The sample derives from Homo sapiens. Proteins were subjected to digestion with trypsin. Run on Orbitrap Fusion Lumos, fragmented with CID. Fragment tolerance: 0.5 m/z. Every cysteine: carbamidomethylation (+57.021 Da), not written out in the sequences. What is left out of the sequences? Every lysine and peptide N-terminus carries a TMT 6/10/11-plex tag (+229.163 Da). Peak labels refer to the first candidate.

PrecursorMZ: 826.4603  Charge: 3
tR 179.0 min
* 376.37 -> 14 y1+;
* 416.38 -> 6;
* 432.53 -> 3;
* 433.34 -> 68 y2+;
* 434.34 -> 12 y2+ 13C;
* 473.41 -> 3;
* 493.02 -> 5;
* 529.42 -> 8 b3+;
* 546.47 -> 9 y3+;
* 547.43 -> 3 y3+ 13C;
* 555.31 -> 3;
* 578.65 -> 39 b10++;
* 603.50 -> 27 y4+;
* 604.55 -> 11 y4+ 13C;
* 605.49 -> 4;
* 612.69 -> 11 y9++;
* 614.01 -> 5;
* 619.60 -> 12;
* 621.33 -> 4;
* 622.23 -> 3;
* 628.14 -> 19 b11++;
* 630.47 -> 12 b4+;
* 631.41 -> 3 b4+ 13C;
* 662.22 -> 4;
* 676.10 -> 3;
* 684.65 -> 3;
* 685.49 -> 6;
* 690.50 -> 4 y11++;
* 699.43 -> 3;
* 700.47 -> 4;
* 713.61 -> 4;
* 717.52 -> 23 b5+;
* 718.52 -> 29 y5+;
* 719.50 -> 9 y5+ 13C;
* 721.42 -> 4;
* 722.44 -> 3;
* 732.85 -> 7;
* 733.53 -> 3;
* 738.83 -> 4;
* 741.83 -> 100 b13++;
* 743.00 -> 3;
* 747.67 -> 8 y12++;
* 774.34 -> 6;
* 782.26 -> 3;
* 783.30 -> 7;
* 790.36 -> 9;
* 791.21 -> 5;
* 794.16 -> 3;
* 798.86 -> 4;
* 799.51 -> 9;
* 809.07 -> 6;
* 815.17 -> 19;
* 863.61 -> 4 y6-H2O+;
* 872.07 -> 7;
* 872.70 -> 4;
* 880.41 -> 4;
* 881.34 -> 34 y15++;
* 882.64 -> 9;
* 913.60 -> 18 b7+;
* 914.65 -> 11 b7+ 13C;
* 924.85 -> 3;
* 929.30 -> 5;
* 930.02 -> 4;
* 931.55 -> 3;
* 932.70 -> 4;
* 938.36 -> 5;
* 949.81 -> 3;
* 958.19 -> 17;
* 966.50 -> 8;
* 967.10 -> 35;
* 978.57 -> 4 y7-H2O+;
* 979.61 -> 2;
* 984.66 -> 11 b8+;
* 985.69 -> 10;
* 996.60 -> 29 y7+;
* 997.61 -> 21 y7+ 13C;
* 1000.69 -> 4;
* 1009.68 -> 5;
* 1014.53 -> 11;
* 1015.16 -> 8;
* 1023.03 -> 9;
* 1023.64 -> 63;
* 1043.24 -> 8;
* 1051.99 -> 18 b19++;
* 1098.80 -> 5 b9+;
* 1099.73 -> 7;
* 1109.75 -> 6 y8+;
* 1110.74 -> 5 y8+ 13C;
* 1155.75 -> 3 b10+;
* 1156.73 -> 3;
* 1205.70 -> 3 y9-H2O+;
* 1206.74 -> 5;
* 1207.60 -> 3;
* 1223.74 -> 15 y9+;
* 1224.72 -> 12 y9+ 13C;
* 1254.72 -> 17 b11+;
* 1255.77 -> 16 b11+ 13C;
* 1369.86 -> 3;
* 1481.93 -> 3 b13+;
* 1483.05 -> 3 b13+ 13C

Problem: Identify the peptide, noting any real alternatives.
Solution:
#1 SVLTSPVANGVNLDYDGLGK (prob. 99%)

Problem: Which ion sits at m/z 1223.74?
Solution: m/z 1223.74 represents y9+, namely the last 9 residues (NLDYDGLGK), charge 1+.